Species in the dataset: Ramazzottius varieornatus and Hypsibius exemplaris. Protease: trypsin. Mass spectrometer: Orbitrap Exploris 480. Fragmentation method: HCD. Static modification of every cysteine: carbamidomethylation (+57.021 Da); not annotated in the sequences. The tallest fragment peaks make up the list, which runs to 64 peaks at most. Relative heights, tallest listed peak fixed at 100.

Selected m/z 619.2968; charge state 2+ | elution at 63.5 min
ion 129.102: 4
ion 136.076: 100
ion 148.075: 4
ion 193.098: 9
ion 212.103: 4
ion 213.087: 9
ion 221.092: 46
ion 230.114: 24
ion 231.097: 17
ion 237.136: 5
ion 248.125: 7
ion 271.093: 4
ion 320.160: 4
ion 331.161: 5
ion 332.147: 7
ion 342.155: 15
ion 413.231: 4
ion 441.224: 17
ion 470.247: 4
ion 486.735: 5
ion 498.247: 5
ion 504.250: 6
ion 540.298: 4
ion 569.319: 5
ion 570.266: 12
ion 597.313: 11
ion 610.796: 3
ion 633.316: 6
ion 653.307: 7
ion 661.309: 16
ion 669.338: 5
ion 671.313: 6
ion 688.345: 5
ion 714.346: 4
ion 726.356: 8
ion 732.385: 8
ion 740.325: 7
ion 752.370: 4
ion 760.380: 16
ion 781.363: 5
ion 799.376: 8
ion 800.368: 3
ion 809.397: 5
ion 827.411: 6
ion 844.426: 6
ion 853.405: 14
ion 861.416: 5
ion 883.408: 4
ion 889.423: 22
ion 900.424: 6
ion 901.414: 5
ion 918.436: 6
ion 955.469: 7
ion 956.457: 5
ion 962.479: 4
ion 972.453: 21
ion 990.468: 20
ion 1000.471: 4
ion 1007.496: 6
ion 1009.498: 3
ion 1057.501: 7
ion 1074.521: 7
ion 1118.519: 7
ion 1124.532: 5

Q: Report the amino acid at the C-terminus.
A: Threonine, written T.

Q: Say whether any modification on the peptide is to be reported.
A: No reportable modification.

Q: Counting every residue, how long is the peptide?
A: Peptide length = 11 residues.

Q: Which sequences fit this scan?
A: {"YGVGFHVETQT": "99%"}

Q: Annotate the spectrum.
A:
248.125 y2
714.346 y6
861.416 y7
918.436 y8
1074.521 y10
221.092 b2
320.160 b3
661.309 b6
331.161 b6++
760.380 b7
889.423 b8
990.468 b9
1118.519 b10
230.114 y2-H2O
231.097 y2-NH3
332.147 y3-NH3
900.424 y8-H2O
901.414 y8-NH3
1000.471 y9-NH3
1057.501 y10-NH3
972.453 b9-H2O
486.735 b9-H2O++
193.098 a2
633.316 a6
732.385 a7
962.479 a9
237.136 internal HV
342.155 internal GFH
441.224 internal VGFH
136.076 imm. Y